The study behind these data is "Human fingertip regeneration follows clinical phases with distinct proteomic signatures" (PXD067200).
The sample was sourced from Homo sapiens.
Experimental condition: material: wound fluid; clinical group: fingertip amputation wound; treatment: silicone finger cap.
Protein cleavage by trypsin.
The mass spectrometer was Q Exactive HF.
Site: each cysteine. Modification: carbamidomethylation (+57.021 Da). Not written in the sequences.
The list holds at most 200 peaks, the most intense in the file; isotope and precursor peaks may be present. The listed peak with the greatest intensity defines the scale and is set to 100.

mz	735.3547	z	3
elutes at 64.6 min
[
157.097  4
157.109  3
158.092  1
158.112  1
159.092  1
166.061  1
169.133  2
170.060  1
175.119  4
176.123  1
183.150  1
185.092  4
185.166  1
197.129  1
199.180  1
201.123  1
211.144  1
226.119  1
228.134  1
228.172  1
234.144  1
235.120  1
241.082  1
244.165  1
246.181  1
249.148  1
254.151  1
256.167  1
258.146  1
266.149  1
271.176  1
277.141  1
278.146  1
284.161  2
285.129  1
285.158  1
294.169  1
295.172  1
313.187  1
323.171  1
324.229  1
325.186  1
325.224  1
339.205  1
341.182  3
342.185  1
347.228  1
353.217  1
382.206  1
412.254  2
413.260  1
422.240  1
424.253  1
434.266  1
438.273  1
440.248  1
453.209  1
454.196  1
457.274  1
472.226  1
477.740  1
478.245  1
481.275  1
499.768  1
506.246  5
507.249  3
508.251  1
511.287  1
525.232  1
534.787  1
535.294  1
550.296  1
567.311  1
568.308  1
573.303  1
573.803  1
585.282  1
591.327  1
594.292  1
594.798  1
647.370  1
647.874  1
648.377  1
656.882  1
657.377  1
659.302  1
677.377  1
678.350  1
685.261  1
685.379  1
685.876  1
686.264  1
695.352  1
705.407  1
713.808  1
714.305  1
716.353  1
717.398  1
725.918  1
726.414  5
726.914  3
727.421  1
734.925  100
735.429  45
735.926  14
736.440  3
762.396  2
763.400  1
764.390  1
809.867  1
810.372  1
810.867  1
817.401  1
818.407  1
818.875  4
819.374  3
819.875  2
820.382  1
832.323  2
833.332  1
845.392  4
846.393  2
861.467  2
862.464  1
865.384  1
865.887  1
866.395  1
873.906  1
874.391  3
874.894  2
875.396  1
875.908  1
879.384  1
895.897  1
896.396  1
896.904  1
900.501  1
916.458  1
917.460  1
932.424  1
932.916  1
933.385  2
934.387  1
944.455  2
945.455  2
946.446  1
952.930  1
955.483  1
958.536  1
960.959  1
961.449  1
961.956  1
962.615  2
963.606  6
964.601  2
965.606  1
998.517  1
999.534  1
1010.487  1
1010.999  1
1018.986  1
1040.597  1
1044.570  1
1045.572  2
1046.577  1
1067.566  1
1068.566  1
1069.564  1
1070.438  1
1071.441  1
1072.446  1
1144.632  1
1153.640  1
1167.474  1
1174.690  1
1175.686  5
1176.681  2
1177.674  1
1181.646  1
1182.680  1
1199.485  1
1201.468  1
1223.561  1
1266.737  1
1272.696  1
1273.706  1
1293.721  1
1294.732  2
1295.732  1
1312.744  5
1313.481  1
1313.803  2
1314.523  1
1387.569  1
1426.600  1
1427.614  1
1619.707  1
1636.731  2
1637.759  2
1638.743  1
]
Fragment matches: 234.144 is y2, 454.196 is y4, 525.232 is y5, 685.261 is y6, 832.323 is y7, 933.385 is y8, 1070.438 is y9, 1199.485 is y10, 1426.600 is y12, 713.808 is y12++, 1636.731 is y14, 818.875 is y14++, 932.424 is y16++, 960.959 is y17++, 1010.487 is y18++, 185.092 is b2, 284.161 is b3, 341.182 is b4, 440.248 is b5, 568.308 is b6, 1619.707 is y14-NH3, 809.867 is y14-H2O++, 810.372 is y14-NH3++, 873.906 is y15-H2O++, 874.391 is y15-NH3++, 266.149 is b3-H2O, 323.171 is b4-H2O, 422.240 is b5-H2O, 550.296 is b6-H2O, 678.350 is b13-NH3++, 157.097 is a2, 256.167 is a3, 313.187 is a4, 412.254 is a5, 254.151 is int. PVG, 285.158 is int. GVQ, 324.229 is int. PIL, 325.186 is int. VQP, 353.217 is int. PVGV, 382.206 is int. GVQP, 438.273 is int. VQPI, 481.275 is int. PVGVQ, 567.311 is int. PILNE, 342.185 is b4 M+1, 413.260 is a5 M+1, 686.264 is y6 M+1, 714.305 is y12++ M+1, 810.867 is y14-NH3++ M+1, 819.374 is y14++ M+1, 819.875 is y14++ M+2, 820.382 is y14++ M+3, 833.332 is y7 M+1, 874.894 is y15-NH3++ M+1, 875.396 is y15-NH3++ M+2, 934.387 is y8 M+1, 1071.441 is y9 M+1, 1072.446 is y9 M+2, 1427.614 is y12 M+1
Leading candidate: SPVGVQPILNEHTFCAGM[+31.9898]SK (confidence 90%)
Theoretical neutral mass: 2203.0402 Da | Error: +1.0 ppm | Share of listed intensity explained: 18% | Bond coverage: 14 of 19 | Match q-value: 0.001 | Protein match: Haptoglobin (HP, P00738) | Residues: 326-345 | Organism: Homo sapiens | Neutral mass: 2203.042 Da | Order not fixed by the main ion series: S1-P2, P7-I8, L9-N10, G17-M18, S19-K20